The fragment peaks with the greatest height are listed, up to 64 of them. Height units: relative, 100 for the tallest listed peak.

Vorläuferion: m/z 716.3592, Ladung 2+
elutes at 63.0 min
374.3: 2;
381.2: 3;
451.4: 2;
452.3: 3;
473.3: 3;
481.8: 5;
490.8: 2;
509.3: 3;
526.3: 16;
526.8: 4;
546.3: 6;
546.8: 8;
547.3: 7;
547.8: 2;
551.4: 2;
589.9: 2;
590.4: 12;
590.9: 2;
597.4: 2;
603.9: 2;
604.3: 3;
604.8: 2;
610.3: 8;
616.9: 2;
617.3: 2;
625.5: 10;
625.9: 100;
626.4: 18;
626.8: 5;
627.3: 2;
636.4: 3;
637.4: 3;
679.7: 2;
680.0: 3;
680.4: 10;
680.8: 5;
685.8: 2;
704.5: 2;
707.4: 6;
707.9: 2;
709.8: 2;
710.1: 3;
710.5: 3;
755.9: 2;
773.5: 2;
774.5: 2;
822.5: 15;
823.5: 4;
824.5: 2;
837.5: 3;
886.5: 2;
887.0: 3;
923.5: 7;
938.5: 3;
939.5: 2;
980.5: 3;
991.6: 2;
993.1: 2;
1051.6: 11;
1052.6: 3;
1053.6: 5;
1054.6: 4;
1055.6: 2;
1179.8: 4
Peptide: [+304.2071]-M[+15.9949]VGDVTGAQAY
Match probability: 0.99
Competing matches: none
Modified residues: a TMTpro tag on the N-terminus and oxidation on M1 | Formula: C55[13C]7H99N13[15N]2O21S | Matched intensity: 21% | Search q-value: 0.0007 | Neutral mass: 1430.704 Da | Order not fixed by the main ion series: M1-V2, G3-V5, G7-A8, A10-Y11
Marked peaks:
  381.2 y3
  509.3 y5
  551.4 b2
  590.4 b3-H2O
  610.3 y6
  707.4 precursor-H2O(2+)
  822.5 b5
  823.5 b5 isotope
  923.5 b6
  1051.6 b8
  1052.6 b8 isotope
  1179.8 b9

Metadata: Sampled organism(s): Macaca mulatta. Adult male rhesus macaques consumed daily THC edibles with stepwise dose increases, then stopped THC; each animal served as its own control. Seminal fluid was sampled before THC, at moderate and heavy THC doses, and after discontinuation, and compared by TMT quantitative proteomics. Sample conditions: run type: fraction series; material: seminal fluid; mixed conditions: pre-THC, moderate THC, heavy THC and post-discontinuation samples plus pooled reference. Protein cleavage by trypsin. Source instrument: Orbitrap Fusion. Low-resolution MS/MS; allow 0.5 m/z on fragment masses.